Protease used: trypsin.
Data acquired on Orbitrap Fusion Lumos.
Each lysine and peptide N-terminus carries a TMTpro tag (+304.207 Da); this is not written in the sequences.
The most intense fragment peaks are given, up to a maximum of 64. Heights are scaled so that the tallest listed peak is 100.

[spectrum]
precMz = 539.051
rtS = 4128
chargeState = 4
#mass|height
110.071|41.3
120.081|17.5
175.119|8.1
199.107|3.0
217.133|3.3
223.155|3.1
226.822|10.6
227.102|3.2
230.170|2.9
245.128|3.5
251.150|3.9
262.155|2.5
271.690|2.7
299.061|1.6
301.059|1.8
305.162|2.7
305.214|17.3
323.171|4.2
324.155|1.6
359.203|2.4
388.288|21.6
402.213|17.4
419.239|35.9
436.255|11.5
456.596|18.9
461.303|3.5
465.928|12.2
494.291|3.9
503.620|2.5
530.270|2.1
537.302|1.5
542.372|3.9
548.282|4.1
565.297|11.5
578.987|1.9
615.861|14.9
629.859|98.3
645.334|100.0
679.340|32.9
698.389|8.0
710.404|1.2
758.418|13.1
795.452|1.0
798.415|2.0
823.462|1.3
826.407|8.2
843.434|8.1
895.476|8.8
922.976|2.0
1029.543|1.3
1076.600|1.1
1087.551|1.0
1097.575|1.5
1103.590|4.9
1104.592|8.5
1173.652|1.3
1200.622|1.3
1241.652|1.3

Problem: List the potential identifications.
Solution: MENFKHLPEPFR - very strong, 99%

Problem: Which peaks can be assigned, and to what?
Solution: 110.071 = imm. H | 120.081 = imm. F | 175.119 = y1+ | 199.107 = internal PE-CO | 217.133 = internal PF-CO | 223.155 = internal HL-CO | 227.102 = internal PE | 245.128 = internal PF | 251.150 = internal HL | 305.162 = y2-NH3+ | 305.214 = whole tag | 323.171 = y5++ | 324.155 = internal PEP | 402.213 = y3-NH3+ | 419.239 = y3+ | 436.255 = b1+ | 465.928 = b6+++ | 503.620 = b7+++ | 530.270 = y4-H2O+ | 537.302 = a2+ | 548.282 = y4+ | 565.297 = b2+ | 578.987 = b9+++ | 629.859 = b5++ | 645.334 = y5+ | 679.340 = b3+ | 698.389 = b6++ | 758.418 = y6+ | 798.415 = a4+ | 823.462 = internal ENFK | 826.407 = b4+ | 895.476 = y7+

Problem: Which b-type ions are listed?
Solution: b1, b2, b3, b4, b5, b6, b7 and b9.